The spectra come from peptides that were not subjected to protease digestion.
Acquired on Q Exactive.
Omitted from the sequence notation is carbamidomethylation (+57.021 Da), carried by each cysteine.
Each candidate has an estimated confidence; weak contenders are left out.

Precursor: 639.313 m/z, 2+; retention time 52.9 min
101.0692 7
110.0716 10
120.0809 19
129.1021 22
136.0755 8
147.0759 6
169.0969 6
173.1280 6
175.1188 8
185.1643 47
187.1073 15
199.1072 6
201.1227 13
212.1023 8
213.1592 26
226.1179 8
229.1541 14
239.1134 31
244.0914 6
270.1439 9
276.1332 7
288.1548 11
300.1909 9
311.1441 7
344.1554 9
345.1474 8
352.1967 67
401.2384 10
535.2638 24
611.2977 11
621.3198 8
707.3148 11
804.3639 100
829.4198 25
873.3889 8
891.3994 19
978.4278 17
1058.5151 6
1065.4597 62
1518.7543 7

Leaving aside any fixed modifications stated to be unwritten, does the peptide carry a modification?
No, there is none to report.

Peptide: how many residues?
Peptide length = 12 residues.

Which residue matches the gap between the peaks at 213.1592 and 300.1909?
Subtraction gives 87.0317, which matches the residue mass of serine (S) (87.0320).

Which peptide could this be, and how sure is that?
VLSSSPGDSCLR
Estimated probability: 99%

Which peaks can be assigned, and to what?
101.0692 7 ?
110.0716 10 ?
120.0809 19 ?
129.1021 22 ?
136.0755 8 ?
147.0759 6 ?
169.0969 6 ?
173.1280 6 int. LS-CO
175.1188 8 y1
185.1643 47 a2
187.1073 15 ?
199.1072 6 ?
201.1227 13 int. LS
212.1023 8 ?
213.1592 26 b2
226.1179 8 ?
229.1541 14 ?
239.1134 31 ?
244.0914 6 ?
270.1439 9 int. LSS-H2O
276.1332 7 ?
288.1548 11 int. LSS
300.1909 9 b3
311.1441 7 ?
344.1554 9 ?
345.1474 8 ?
352.1967 67 ?
401.2384 10 ?
535.2638 24 y4
611.2977 11 ?
621.3198 8 ?
707.3148 11 y6
804.3639 100 y7
829.4198 25 ?
873.3889 8 y8-H2O
891.3994 19 y8
978.4278 17 y9
1058.5151 6 ?
1065.4597 62 y10
1518.7543 7 ?